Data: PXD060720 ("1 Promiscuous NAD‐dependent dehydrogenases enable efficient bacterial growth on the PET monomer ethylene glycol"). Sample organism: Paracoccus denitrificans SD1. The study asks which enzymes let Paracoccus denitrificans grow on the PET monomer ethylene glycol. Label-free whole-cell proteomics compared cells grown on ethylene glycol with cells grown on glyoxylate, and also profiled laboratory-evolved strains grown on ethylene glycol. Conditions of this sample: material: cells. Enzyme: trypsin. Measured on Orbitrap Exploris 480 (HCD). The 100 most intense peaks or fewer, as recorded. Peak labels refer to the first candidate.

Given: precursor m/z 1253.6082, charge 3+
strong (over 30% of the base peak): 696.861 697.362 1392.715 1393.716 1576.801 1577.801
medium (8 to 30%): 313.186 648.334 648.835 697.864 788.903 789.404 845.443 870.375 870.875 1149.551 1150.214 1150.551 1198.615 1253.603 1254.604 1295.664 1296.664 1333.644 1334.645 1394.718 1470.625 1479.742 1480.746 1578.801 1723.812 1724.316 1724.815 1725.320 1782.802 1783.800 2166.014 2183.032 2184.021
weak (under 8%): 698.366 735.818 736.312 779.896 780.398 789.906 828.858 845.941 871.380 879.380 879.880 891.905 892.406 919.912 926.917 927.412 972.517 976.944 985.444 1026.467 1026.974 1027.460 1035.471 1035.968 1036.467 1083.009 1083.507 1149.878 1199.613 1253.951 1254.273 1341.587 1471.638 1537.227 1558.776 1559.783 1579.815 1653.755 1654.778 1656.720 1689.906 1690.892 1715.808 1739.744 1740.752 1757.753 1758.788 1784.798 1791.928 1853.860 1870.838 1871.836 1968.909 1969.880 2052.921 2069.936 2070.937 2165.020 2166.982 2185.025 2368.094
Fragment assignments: 1576.801 y14+, 1577.801 y14+ 13C, 696.861 y12++, 697.362 y12++ 13C, 1392.715 y12+, 1393.716 y12+ 13C, 1578.801 y14+ 13C2, 788.903 y14++, 1724.815 y29++ 13C2, 789.404 y14++ 13C, 1295.664 y11+, 697.864 y12++ 13C2, 1724.316 y29++ 13C, 1149.551 y29+++, 2184.021 b18+ 13C, 1296.664 y11+ 13C, 1782.802 b15+, 1394.718 y12+ 13C2, 1150.551 y29+++ 13C3, 313.186 b3+, 1479.742 y13+, 648.334 y11++, 1725.320 y29++ 13C3, 2183.032 b18+, 1783.800 b15+ 13C, 1723.812 y29++, 1253.603 parent+++, 648.835 y11++ 13C, 1150.214 y29+++ 13C2, 1198.615 y10+, 1480.746 y13+ 13C, 2166.014 b18-NH3+, 845.443 y15++, 1149.878 y29+++ 13C, 1026.974 b17-H2O++ 13C, 2185.025 b18+ 13C2, 1035.471 b17++, 1035.968 b17++ 13C, 789.906 y14++ 13C2, 1579.815 y14+ 13C3, 1558.776 y14-H2O+, 779.896 y14-H2O++, 1036.467 b17++ 13C2, 891.905 b15++, 1559.783 y14-H2O+ 13C, 2069.936 b17+, 1026.467 b17-H2O++, 2165.020 b18-H2O+, 1653.755 b14+, 1199.613 y10+ 13C, 845.941 y15++ 13C, 892.406 b15++ 13C, 780.398 y14-H2O++ 13C, 1083.507 b18-H2O++ 13C, 972.517 y8+, 698.366 y12++ 13C3, 1784.798 b15+ 13C2, 1083.009 b18-H2O++, 2070.937 b17+ 13C
Ranking:
1. VNVPNYWNEHADTLEWTLPSPPPEHTFETLPK (almost certain, 99%)
Formula: C174H248N42O52 | Error: -0.7 ppm | Matched intensity: 77% | Backbone bonds with an ion: 10 of 31 | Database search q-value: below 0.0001